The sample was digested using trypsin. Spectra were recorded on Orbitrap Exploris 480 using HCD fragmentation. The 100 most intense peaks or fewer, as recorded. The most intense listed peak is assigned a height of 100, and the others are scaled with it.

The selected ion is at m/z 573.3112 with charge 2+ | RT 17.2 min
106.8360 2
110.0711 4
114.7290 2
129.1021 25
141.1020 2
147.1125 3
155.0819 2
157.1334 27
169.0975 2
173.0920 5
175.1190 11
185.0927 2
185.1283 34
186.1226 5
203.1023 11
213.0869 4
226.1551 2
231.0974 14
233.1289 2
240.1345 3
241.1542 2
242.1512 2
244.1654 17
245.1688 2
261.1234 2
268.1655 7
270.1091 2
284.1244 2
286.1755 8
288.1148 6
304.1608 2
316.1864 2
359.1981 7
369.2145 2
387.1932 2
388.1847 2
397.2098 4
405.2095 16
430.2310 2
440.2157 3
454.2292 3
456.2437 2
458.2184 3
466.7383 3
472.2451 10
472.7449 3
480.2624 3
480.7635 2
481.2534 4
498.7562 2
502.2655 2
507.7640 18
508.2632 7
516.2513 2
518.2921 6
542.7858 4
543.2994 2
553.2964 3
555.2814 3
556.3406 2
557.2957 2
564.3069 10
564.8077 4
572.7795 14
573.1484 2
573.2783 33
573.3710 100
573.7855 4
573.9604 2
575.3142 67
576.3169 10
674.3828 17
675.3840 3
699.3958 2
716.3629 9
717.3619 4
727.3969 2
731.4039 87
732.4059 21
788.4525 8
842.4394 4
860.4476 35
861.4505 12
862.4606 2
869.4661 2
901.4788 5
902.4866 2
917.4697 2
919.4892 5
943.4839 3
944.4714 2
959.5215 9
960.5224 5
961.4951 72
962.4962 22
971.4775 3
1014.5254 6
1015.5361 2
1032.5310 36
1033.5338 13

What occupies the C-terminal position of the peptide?
It is arginine (R).

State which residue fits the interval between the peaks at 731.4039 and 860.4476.
The spacing comes out at 129.0437. That corresponds to glutamate (E), residue mass 129.0426.

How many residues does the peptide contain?
Its length is 11 residues.

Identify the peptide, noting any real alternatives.
  IATEGVGITER (prob. 99%)

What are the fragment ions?
internal AT-H2O = 155.0819, a2 = 157.1334, internal AT = 173.0920, y1 = 175.1190, b2 = 185.1283, internal TE-CO = 203.1023, internal TE-H2O = 213.0869, internal TE = 231.0974, b3-H2O = 268.1655, b3 = 286.1755, y2 = 304.1608, y3-NH3 = 388.1847, b4-H2O = 397.2098, y3 = 405.2095, b5-H2O = 454.2292, y9^2 = 481.2534, y10-H2O^2 = 507.7640, y10-H2O^2 M+1 = 508.2632, y4 = 518.2921, b6-H2O = 553.2964, prec-H2O^2 = 564.3069, prec-H2O^2 M+1 = 564.8077, y5 = 575.3142, y5 M+1 = 576.3169, y6 = 674.3828, y6 M+1 = 675.3840, y7 = 731.4039, y7 M+1 = 732.4059, y8-H2O = 842.4394, y8 = 860.4476, y8 M+1 = 861.4505, y8 M+2 = 862.4606, y9-H2O = 943.4839, y9-NH3 = 944.4714, y9 = 961.4951, y9 M+1 = 962.4962, y10-H2O = 1014.5254, y10-H2O M+1 = 1015.5361, y10 = 1032.5310, y10 M+1 = 1033.5338
Looks chimeric with: VKMPSVTSAVK, charge 2, m/z 573.83; its peaks: y1 = 147.1125, b5 = 543.2994, y8 = 788.4525, b9 = 901.4788, y9 = 919.4892